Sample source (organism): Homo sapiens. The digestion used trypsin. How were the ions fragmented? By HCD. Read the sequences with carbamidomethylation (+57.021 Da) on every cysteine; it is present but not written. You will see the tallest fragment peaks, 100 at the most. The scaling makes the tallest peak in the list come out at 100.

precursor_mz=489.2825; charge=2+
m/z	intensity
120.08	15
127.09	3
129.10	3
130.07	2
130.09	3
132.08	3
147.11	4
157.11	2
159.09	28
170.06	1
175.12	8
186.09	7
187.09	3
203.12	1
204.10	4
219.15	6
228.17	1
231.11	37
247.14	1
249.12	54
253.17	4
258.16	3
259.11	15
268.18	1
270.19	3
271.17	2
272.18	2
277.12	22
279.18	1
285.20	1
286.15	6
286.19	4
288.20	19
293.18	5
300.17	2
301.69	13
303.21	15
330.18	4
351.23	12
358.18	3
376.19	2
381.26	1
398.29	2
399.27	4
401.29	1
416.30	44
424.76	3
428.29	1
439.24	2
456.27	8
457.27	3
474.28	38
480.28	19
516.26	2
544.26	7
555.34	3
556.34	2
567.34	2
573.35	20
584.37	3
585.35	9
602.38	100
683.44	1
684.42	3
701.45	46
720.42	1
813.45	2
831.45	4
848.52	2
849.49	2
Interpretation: EFVWLRK, secure, 99%
Mods: none
Formula: C48H72N12O10
Monoisotopic mass: 976.5494 Da
Explained intensity: 73%
Backbone bonds with an ion: 6 of 6
Protein: Sorting nexin-11 (SNX11, Q9Y5W9)
Measured neutral mass: 976.550 Da
Annotation: 147.11 is y1; 303.21 is y2; 416.30 is y3; 602.38 is y4; 301.69 is y4++; 701.45 is y5; 351.23 is y5++; 848.52 is y6; 424.76 is y6++; 277.12 is b2; 376.19 is b3; 831.45 is b6; 129.10 is y1-H2O; 130.09 is y1-NH3; 285.20 is y2-H2O; 286.19 is y2-NH3; 398.29 is y3-H2O; 399.27 is y3-NH3; 584.37 is y4-H2O; 585.35 is y4-NH3; 293.18 is y4-NH3++; 684.42 is y5-NH3; 259.11 is b2-H2O; 358.18 is b3-H2O; 544.26 is b4-H2O; 813.45 is b6-H2O; 249.12 is a2; 480.28 is precursor-H2O++; 219.15 is FV-CO internal; 247.14 is FV internal; 258.16 is VW-CO internal; 270.19 is LR internal; 272.18 is WL-CO internal; 286.15 is VW internal; 300.17 is WL internal; 456.27 is WLR internal; 555.34 is VWLR internal; 120.08 is imm. F; 159.09 is imm. W